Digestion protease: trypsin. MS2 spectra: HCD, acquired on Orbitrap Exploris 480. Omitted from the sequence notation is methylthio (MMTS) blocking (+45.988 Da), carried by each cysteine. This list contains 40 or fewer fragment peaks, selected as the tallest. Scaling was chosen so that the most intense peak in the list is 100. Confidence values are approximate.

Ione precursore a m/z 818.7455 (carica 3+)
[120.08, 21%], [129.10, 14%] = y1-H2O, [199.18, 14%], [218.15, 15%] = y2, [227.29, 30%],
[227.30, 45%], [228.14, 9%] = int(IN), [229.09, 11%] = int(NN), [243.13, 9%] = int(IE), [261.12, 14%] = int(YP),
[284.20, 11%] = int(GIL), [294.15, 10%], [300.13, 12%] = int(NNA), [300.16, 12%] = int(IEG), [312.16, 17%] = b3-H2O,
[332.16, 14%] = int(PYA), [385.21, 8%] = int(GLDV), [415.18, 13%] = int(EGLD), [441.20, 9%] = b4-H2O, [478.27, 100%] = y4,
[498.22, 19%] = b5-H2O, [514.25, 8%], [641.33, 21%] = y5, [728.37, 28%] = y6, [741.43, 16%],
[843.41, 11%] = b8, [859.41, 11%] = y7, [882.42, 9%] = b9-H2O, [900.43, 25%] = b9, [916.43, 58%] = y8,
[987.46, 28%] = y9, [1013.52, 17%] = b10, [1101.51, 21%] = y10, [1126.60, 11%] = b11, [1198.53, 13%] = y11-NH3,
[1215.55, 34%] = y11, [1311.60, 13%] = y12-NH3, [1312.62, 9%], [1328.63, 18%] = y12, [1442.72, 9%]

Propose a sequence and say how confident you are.
ESIEGLDVGILINNAGMSYPYAK
Conf.: 99%

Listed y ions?
y2, y4, y5, y6, y7, y8, y9, y10, y11 and y12.

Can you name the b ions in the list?
b8, b9, b10 and b11.